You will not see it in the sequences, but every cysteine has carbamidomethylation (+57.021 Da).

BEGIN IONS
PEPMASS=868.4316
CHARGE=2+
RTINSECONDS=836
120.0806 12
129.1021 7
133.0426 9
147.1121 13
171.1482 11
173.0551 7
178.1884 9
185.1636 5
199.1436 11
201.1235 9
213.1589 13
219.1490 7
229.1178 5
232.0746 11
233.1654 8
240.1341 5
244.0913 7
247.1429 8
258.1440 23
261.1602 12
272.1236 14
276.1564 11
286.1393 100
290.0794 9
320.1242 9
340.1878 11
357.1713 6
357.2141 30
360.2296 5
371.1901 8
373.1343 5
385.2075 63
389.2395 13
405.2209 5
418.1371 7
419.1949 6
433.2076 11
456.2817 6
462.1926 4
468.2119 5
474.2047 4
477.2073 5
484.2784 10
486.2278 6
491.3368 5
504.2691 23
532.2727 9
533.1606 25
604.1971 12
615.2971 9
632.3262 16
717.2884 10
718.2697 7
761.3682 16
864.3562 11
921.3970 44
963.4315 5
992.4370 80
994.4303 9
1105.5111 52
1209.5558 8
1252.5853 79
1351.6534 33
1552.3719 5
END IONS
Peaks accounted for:
- y1 +K, 147.1121
- y2 +E, 276.1564
- y3 +I, 389.2395
- y4 +D, 504.2691
- y5 +Q, 632.3262
- y6 +E, 761.3682
- y7 +C, 921.3970
- y8 +A, 992.4370
- y9 +L, 1105.5111
- y10 +F, 1252.5853
- y11 +V, 1351.6534
- b2 +GD, 173.0551
- b3 +I, 286.1393
- b4 +V, 385.2075
- b5 +V, 484.2784
- y1-H2O, 129.1021
- y5-NH3, 615.2971
- a3, 258.1440
- a4, 357.2141
- a5, 456.2817
- int. VV-CO, 171.1482
- int. IV-CO, 185.1636
- int. VV, 199.1436
- int. DI-CO, 201.1235
- int. IV, 213.1589
- int. VF-CO, 219.1490
- int. DI, 229.1178
- int. AC, 232.0746
- int. FL-CO, 233.1654
- int. QD, 244.0913
- int. VF, 247.1429
- int. FL, 261.1602
- int. CE, 290.0794
- int. VFL, 360.2296
- int. EQD, 373.1343
- int. CEQ, 418.1371
- int. LACE, 474.2047
- imm(F), 120.0806
- imm(C(cam)), 133.0426
ID: GDIVVFLACEQDIEK
Assignment confidence: 0.99
Lower-ranked matches: -
Error: -0.7 ppm | Bond coverage: 13 of 14 | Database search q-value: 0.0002

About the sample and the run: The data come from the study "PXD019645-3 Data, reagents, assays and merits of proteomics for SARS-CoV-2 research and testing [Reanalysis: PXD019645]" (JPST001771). Conditions of this sample: material: cells. The digest was prepared with trypsin. Instrument of acquisition: Orbitrap Fusion Lumos.